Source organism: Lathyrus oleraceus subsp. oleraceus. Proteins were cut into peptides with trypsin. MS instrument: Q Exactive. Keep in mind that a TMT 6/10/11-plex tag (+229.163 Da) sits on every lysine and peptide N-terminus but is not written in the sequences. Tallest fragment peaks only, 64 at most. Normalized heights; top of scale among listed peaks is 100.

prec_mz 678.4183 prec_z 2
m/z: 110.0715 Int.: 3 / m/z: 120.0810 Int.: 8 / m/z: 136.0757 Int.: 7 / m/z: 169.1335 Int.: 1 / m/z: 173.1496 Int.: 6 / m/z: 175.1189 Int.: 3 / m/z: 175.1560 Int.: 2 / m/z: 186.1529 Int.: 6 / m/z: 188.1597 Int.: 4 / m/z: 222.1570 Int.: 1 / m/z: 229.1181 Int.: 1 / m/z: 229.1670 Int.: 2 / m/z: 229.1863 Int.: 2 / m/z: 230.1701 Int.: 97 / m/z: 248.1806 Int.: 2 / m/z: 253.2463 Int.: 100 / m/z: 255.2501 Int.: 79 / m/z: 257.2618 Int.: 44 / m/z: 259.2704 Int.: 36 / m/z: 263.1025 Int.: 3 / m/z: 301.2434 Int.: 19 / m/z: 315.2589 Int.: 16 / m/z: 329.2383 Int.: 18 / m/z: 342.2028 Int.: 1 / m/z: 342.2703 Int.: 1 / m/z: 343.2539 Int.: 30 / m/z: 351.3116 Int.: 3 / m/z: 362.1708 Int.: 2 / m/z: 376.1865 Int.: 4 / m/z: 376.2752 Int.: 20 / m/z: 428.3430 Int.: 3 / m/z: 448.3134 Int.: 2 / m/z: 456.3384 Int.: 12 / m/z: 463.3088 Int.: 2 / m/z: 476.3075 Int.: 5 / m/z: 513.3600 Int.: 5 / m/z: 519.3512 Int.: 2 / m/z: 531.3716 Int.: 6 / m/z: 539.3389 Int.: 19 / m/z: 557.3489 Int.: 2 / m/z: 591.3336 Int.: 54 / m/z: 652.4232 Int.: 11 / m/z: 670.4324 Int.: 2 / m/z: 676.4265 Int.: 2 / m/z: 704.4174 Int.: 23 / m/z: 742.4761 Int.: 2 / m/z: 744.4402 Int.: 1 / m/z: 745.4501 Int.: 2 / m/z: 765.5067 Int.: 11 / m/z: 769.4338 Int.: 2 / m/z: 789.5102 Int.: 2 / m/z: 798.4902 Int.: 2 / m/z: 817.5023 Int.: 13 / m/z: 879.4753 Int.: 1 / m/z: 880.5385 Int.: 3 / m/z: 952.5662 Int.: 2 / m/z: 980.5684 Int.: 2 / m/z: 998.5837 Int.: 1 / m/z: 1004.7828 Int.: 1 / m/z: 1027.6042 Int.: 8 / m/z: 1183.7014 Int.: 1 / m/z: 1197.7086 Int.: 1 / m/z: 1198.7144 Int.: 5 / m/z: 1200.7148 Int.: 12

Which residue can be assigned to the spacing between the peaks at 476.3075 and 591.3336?
A gap of 115.0261 fits aspartate (D), residue mass 115.0269.

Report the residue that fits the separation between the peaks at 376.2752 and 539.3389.
The spacing of 163.0637 matches tyrosine (Y), whose residue mass is 163.0633.

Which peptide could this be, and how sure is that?
VFDLLYK
Conf.: 99%

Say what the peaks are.
y1+ = 376.2752 | y2+ = 539.3389 | y3+ = 652.4232 | y4+ = 765.5067 | y5+ = 880.5385 | y6+ = 1027.6042 | b1+ = 329.2383 | b2+ = 476.3075 | b3+ = 591.3336 | b4+ = 704.4174 | b5+ = 817.5023 | b6+ = 980.5684 | a1+ = 301.2434 | a2+ = 448.3134 | a4+ = 676.4265 | a5+ = 789.5102 | a6+ = 952.5662 | DLL internal = 342.2028 | FDL internal = 376.1865 | imm. F = 120.0810 | imm. Y = 136.0757 | tag ion = 230.1701

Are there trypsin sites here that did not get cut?
No, none.

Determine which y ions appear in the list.
y1, y2, y3, y4, y5 and y6.